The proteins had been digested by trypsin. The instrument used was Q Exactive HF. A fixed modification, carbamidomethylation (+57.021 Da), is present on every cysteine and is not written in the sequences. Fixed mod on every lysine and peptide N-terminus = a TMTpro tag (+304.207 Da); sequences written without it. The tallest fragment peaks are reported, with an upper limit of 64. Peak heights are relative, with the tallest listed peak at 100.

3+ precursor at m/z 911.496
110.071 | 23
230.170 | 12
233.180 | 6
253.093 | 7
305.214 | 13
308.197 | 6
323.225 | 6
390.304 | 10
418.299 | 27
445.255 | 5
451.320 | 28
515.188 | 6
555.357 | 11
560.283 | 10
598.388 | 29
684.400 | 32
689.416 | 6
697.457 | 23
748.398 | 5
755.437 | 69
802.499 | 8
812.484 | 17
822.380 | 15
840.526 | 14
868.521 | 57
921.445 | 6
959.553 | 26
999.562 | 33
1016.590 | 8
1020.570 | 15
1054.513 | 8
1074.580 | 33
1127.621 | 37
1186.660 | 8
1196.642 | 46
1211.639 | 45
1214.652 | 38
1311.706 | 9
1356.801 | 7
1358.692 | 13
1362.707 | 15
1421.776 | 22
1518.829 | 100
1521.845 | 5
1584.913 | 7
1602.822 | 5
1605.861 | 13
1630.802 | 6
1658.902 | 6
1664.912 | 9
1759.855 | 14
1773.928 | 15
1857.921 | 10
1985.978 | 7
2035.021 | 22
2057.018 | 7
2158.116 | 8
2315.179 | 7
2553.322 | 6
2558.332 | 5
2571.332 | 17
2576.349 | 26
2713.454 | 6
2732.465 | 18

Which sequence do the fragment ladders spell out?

Precursor m/z 911.496 at 3+ works out to 2731.466 Da neutral mass.

Series: y; read from: C-terminus; start: water plus a proton (19.018):
y1 451.320: +432.302 = K(+304.21)
y2 598.388: +147.068 = F
y3 697.457: +99.069 = V
y4 812.484: +115.027 = D
y5 959.553: +147.069 = F
y6 1074.580: +115.027 = D
y7 1211.639: +137.059 = H
y9 1421.776: +210.137 = a gap that fits L/I + P (order open)
y10 1518.829: +97.053 = P
y11 1605.861: +87.032 = S
y 2315.179: +709.318 = an unresolved gap
Mass difference, last y ion to MH+: 417.29 = L/I with the terminal +304.21

b series (read from the N-terminus; start 1.007, a proton):
b1 418.299: +417.292 = L/I with the terminal +304.21
b2 555.357: +137.058 = H
b3 684.400: +129.043 = E
b4 755.437: +71.037 = A
b5 868.521: +113.084 = L/I
b6 999.562: +131.041 = M
b7 1127.621: +128.059 = Q
b8 1214.652: +87.031 = S
b9 1311.706: +97.054 = P
b11 1521.845: +210.139 = a gap that fits L/I + P (order open)
b12 1658.902: +137.057 = H
b13 1773.928: +115.026 = D

These singly charged ions give only part of the sequence: LHEALMQSP<210.139>HDFDVFK. Each L may be isoleucine.

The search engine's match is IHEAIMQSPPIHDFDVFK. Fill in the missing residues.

The gap of 210.139 is PI, calculated 210.137.
Its calculated mass is 2731.465 Da, and the precursor gives 2731.466.

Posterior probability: 0.99
Peaks accounted for:
m/z 110.071: H immonium
m/z 253.093: HD internal
m/z 305.214: cleaved tag
m/z 308.197: PPI internal
m/z 390.304: a1
m/z 418.299: b1
m/z 445.255: PPIH internal
m/z 451.320: y1
m/z 515.188: HDFD internal
m/z 555.357: b2
m/z 560.283: PPIHD internal
m/z 598.388: y2
m/z 684.400: b3
m/z 697.457: y3
m/z 755.437: b4
m/z 812.484: y4
m/z 840.526: a5
m/z 868.521: b5
m/z 959.553: y5
m/z 999.562: b6
m/z 1074.580: y6
m/z 1127.621: b7
m/z 1186.660: a8
m/z 1196.642: b8-H2O
m/z 1211.639: y7
m/z 1214.652: b8
m/z 1311.706: b9
m/z 1421.776: y9
m/z 1518.829: y10
m/z 1521.845: b11
m/z 1605.861: y11
m/z 1658.902: b12
m/z 1773.928: b13
m/z 2315.179: y17
m/z 2732.465: p